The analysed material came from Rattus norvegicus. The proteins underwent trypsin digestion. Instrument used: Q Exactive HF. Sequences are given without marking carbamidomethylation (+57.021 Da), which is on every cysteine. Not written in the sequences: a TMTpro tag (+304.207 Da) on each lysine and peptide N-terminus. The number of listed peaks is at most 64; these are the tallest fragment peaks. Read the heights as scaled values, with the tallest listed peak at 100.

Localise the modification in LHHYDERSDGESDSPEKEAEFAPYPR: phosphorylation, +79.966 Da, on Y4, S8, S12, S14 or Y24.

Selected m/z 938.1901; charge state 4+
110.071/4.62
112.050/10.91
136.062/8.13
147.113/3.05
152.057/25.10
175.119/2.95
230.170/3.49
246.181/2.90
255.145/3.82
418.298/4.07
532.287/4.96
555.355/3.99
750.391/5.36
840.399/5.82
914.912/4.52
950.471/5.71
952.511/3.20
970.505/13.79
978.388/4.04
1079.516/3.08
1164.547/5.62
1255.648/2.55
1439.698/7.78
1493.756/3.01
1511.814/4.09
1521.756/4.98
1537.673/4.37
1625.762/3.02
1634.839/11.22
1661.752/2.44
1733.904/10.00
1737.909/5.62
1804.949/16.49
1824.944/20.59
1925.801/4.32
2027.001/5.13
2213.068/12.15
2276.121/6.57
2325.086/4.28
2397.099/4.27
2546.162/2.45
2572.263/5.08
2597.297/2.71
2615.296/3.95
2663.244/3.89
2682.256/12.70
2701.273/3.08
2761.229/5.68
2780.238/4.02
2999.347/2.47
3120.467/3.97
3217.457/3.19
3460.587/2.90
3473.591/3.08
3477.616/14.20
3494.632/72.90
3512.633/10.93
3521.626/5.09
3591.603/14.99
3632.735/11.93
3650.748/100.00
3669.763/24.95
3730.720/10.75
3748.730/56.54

The site is S8, that is, LHHYDERS(+79.97)DGESDSPEKEAEFAPYPR. It is S8, and not Y4, that fits b7 at 1255.648 and y21 at 2780.238. Evidence: y18²⁺ at 1164.547, y15 at 2027.001 and y17 at 2213.068. Fits S8. Does not fit S12. A modification at S8 accounts for y18²⁺ at 1164.547, y13 at 1824.944 and y17 at 2213.068, whereas one at S14 does not.

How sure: 99%
Peak identities: 175.119 [y1 +R] | 532.287 [y4 +PYP] | 750.391 [y6 +FA] | 950.471 [y8 +AE] | 1079.516 [y9 +E] | 1511.814 [y10 +K] | 1737.909 [y12 +PE] | 1824.944 [y13 +S] | 2027.001 [y15 +SD] | 2213.068 [y17 +GE] | 1164.547 [y18²⁺ +D] | 2780.238 [y21 +ERS(+79.97)] | 418.298 [b1 +L] | 555.355 [b2 +H] | 970.505 [b5 +HYD] | 1255.648 [b7 +ER] | 1537.673 [b9 +S(+79.97)D] | 1925.801 [b13] | 255.145 [y2-NH3] | 2397.099 [y19-H3PO4] | 2682.256 [y21-H3PO4] | 1439.698 [b9-H3PO4] | 1625.762 [b11-H3PO4] | 3120.467 [b22-H3PO4] | 3477.616 [b25-H3PO4] | 110.071 [H immonium]